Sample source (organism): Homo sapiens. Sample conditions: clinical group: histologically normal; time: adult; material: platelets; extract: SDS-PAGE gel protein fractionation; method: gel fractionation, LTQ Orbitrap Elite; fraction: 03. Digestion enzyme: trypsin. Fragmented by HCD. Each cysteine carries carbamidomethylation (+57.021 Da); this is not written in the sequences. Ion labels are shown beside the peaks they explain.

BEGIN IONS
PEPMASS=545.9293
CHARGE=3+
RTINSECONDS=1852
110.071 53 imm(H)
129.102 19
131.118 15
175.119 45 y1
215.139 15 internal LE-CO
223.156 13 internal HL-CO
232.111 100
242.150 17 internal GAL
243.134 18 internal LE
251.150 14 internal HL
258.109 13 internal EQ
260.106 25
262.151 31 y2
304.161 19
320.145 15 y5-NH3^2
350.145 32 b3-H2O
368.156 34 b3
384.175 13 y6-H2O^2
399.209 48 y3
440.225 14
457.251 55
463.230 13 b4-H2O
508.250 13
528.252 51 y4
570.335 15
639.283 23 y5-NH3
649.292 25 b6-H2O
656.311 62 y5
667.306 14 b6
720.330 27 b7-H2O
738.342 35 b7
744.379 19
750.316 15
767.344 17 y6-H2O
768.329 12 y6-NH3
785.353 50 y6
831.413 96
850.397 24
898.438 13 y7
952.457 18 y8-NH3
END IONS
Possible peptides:
#1 Q[Deamidated]THLEGALEQEHSR	very high
PTMs: deamidation on Q1
Precursor mass error: +0.7 ppm
Cleavages seen: 9 of 13
Source protein: Multimerin-1 (MMRN1, Q13201)
Location: 485-498